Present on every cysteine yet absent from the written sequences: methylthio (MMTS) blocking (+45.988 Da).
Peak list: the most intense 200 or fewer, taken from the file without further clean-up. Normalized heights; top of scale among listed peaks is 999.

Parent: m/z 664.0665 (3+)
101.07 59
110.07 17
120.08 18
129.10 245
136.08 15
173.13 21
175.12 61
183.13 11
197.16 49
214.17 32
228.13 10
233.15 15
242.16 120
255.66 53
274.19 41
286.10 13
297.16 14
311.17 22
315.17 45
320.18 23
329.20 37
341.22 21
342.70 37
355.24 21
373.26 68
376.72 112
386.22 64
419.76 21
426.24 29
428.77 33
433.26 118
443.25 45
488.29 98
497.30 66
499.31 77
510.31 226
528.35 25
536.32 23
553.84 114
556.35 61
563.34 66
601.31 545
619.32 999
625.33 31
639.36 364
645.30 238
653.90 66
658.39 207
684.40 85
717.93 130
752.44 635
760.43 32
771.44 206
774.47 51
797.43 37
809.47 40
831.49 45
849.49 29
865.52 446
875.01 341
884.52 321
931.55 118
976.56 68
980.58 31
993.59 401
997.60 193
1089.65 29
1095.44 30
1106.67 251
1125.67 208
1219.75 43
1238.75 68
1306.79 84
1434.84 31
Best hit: KISNIQSILQILEHVVR (secure)
Calculated monoisotopic mass: 1989.1735 Da; Bond coverage: 16 of 16; Precursor neutral mass: 1989.178 Da
Ion assignments: 110.07 -> imm H, 175.12 -> y1, 228.13 -> int. NI, 255.66 -> y4^2, 274.19 -> y2, 297.16 -> int. ISN-H2O, 311.17 -> y5-H2O^2, 315.17 -> int. ISN, 320.18 -> y5^2, 342.70 -> b6^2, 355.24 -> int. ILQ, 373.26 -> y3, 376.72 -> y6^2, 386.22 -> b7^2, 426.24 -> b4-NH3, 433.26 -> y7^2, 488.29 -> y8-H2O^2, 497.30 -> y8^2, 499.31 -> b9^2, 510.31 -> y4, 528.35 -> a5, 553.84 -> y9^2, 556.35 -> b5, 563.34 -> b10^2, 639.36 -> y5, 653.90 -> y11^2, 658.39 -> precursor-NH3^3, 684.40 -> b6, 717.93 -> y12^2, 752.44 -> y6, 771.44 -> b7, 774.47 -> y13^2, 809.47 -> b14^2, 831.49 -> y14^2, 865.52 -> y7, 875.01 -> y15^2, 884.52 -> b8, 931.55 -> y16^2, 976.56 -> y8-NH3, 980.58 -> b9-NH3, 993.59 -> y8, 997.60 -> b9, 1089.65 -> y9-NH3, 1106.67 -> y9, 1125.67 -> b10, 1219.75 -> y10, 1238.75 -> b11, 1306.79 -> y11, 1434.84 -> y12

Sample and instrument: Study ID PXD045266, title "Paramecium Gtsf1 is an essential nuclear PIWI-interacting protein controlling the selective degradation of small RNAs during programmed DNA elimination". Sample origin: Paramecium triaurelia. The peptides come from proteins digested with trypsin. Acquisition was done on LTQ Orbitrap Elite.